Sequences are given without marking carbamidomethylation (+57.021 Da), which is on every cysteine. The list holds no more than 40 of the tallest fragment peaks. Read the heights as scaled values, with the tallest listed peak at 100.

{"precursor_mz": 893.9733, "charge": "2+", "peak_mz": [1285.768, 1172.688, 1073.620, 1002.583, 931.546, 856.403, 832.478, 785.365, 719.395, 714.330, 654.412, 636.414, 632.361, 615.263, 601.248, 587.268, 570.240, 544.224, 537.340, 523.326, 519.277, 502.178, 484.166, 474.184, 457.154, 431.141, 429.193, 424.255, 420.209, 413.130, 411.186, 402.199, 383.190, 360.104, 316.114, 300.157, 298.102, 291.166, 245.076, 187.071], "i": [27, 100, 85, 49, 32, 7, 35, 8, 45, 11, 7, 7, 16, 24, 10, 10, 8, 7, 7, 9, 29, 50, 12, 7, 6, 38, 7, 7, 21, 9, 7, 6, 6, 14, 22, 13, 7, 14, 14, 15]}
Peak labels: 291.17 is y3 +GSK, 420.21 is y4 +E, 519.28 is y5 +V, 632.36 is y6 +I, 719.40 is y7 +S, 832.48 is y8 +L, 931.55 is y9 +V, 1002.58 is y10 +A, 1073.62 is y11 +A, 1172.69 is y12 +V, 1285.77 is y13 +I, 187.07 is b2 +AD, 316.11 is b3 +E, 431.14 is b4 +D, 502.18 is b5 +A, 615.26 is b6 +I, 714.33 is b7 +V, 785.37 is b8 +A, 856.40 is b9 +A, 402.20 is y4-H2O, 298.10 is b3-H2O, 413.13 is b4-H2O, 484.17 is b5-H2O, 474.18 is a5, 587.27 is a6, 245.08 is internal-DE, 300.16 is internal-DAI, 360.10 is internal-DED
Candidate: ADEDAIVAAVLSIVEGSK
Estimated probability: 0.99
Monoisotopic mass: 1785.9360 Da | Precursor error: -2.2 ppm | Intensity explained: 89% | Observed mass: 1785.932 Da | Order taken from the database: A1-D2, G16-K18

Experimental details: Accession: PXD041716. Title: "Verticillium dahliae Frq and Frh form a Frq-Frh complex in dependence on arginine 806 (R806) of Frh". Species: Verticillium dahliae JR2. Sample details: strain: JR2; material: mycelium; medium: simulated xylem medium; time: 2 days; extract: GFP pull-down eluate. For digestion, trypsin was used. MS instrument: Q Exactive HF. These are deconvoluted peaks, so an ion of higher charge, the precursor included, can appear at its 1+ m/z.